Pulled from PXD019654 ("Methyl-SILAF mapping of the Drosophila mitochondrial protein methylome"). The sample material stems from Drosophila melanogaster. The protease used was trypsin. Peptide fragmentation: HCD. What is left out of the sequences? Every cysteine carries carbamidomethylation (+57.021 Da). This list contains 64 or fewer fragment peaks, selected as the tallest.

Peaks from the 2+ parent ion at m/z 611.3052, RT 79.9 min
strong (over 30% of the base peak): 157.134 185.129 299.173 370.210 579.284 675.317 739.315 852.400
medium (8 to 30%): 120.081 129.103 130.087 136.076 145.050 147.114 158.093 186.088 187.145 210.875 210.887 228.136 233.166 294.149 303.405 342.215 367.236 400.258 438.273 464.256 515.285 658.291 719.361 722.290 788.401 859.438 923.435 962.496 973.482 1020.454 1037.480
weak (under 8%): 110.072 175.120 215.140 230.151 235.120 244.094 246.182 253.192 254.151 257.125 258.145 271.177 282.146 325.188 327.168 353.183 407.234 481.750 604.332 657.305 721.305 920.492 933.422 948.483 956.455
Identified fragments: 147.114 -> y1, 294.149 -> y2, 407.234 -> y3, 464.256 -> y4, 579.284 -> y5, 739.315 -> y6, 852.400 -> y7, 923.435 -> y8, 1037.480 -> y9, 185.129 -> b2, 299.173 -> b3, 370.210 -> b4, 129.103 -> y1-18, 130.087 -> y1-17, 230.151 -> y2-64, 400.258 -> y4-64, 515.285 -> y5-64, 675.317 -> y6-64, 722.290 -> y6-17, 788.401 -> y7-64, 859.438 -> y8-64, 973.482 -> y9-64, 1020.454 -> y9-17, 282.146 -> b3-17, 353.183 -> b4-17, 157.134 -> a2, 271.177 -> a3, 342.215 -> a4, 158.093 -> NA-28 internal, 186.088 -> NA internal, 228.136 -> LN internal
Best match: ALNALCN(deam)GLM(ox)K
Probability correct: 99%
Mods: deamidation on N7 and oxidation on M10 | Formula: C50H88N14O17S2 | Calculated mass: 1220.5893 Da | Cleavages seen: 9 of 10 | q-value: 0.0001